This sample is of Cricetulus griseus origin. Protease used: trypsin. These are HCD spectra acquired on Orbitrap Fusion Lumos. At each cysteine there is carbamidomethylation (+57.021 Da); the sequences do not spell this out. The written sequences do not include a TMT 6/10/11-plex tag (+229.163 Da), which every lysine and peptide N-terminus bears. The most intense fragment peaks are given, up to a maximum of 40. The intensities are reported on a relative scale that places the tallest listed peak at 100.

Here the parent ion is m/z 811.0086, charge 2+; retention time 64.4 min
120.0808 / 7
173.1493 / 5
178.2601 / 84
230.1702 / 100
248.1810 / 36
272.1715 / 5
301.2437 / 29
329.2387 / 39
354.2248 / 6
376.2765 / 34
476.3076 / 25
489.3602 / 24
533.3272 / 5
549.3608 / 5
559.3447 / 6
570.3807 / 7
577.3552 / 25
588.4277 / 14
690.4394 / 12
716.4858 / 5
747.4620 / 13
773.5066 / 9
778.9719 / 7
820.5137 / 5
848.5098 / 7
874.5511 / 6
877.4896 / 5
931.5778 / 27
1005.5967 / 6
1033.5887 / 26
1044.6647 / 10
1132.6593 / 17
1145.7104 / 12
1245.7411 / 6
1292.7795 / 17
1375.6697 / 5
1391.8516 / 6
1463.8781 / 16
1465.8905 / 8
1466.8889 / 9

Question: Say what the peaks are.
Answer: 376.2765 y1 +K, 489.3602 y2 +I, 588.4277 y3 +V, 716.4858 y4 +Q, 773.5066 y5 +G, 874.5511 y6 +T, 931.5778 y7 +G, 1044.6647 y8 +L, 1145.7104 y9 +T, 1292.7795 y10 +F, 329.2387 b1 +V, 476.3076 b2 +F, 577.3552 b3 +T, 690.4394 b4 +L, 747.4620 b5 +G, 848.5098 b6 +T, 1033.5887 b8 +GQ, 1132.6593 b9 +V, 1245.7411 b10 +I, 559.3447 b3-H2O, 301.2437 a1, 549.3608 a3, 820.5137 a6, 1005.5967 a8, 120.0808 imm F, 230.1702 intact tag

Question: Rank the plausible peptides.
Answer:
  VFTLGTGQVIK | confident

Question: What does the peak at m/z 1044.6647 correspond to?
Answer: m/z 1044.6647 represents y8, namely the last 8 residues (LGTGQVIK), charge 1+.

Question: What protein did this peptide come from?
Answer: peptidylprolyl isomerase (Fkbp2, A0A9J7GU62), residues 265 to 275.

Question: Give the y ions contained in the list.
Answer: y1, y2, y3, y4, y5, y6, y7, y8, y9 and y10.

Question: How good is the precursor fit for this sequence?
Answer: theoretical_mz=811.0081; error=+0.6 ppm.